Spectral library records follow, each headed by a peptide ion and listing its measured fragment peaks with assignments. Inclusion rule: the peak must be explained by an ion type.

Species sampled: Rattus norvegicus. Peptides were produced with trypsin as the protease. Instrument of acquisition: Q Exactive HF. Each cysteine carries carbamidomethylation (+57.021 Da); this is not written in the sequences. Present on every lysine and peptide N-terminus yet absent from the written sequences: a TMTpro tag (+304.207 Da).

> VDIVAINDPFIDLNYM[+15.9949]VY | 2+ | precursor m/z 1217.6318
120.081 13 imm(F)
136.076 23 imm(Y)
217.133 10 internal PF-CO
219.116 16 internal M[+15.9949]V-CO
228.134 8 internal IN
245.128 9 internal PF
247.111 10 internal M[+15.9949]V
278.114 7 internal NY
305.214 9 tag ion
311.106 24 internal YM[+15.9949]
343.161 13 internal IND
360.153 11 internal DPF
404.283 15 b1
425.149 16 internal NYM[+15.9949]
473.240 29 internal DPFI
506.226 7 internal DLNY
519.310 44 b2
632.394 46 b3
700.364 9 internal PFIDLN
731.463 89 b4
802.499 100 b5
915.583 62 b6
1029.627 29 b7
1144.653 100 b8
1241.707 19 b9
1388.773 12 b10
2007.074 10 b15
Chance of being right: 99%

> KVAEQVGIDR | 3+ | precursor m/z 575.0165
112.087 4 imm(R-NH3)
158.092 4 y1-NH3
175.119 37 y1
273.119 4 y2-NH3
305.215 9 tag ion
369.262 5 b1^2
460.252 5 y4
559.321 3 y5
687.378 11 y6
774.964 4 b9^2
816.420 5 y7
836.585 4 b2
887.458 12 y8
907.622 5 b3
986.526 16 y9
1036.666 7 b4
1164.723 16 b5
1263.791 4 b6
1320.814 11 b7
1723.036 100 precursor
Chance of being right: 99%